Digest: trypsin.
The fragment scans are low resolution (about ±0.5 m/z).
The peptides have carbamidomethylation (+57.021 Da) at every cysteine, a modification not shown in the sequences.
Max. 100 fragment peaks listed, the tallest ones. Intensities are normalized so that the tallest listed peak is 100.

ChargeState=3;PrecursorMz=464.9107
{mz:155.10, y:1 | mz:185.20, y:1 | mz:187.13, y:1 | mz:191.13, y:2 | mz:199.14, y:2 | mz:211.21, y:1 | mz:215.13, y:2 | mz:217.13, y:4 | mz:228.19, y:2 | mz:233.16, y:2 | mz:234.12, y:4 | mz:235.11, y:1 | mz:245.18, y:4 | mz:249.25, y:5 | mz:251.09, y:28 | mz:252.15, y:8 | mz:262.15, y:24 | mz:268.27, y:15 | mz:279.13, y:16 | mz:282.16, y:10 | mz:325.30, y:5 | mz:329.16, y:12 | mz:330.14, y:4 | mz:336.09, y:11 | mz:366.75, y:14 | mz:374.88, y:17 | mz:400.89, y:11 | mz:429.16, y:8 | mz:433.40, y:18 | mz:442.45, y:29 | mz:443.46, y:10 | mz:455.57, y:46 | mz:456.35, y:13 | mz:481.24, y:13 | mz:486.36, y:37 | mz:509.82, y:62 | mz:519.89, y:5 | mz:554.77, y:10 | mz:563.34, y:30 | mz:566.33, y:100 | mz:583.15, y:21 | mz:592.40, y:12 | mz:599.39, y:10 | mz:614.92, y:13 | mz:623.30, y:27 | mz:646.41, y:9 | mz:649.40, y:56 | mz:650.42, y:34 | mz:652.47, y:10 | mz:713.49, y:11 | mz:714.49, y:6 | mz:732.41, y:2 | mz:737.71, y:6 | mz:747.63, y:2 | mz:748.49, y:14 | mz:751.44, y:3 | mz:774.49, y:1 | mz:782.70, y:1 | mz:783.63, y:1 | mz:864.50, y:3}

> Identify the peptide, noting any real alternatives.
1. FNIGNVPMHDIK(+8) (very strong)

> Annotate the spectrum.
268.27 (y2) | 748.49 (y6) | 374.88 (y6++) | 481.24 (y8++) | 509.82 (y9++) | 566.33 (y10++) | 623.30 (y11++) | 262.15 (b2) | 563.34 (b10++) | 245.18 (b2-NH3) | 234.12 (a2)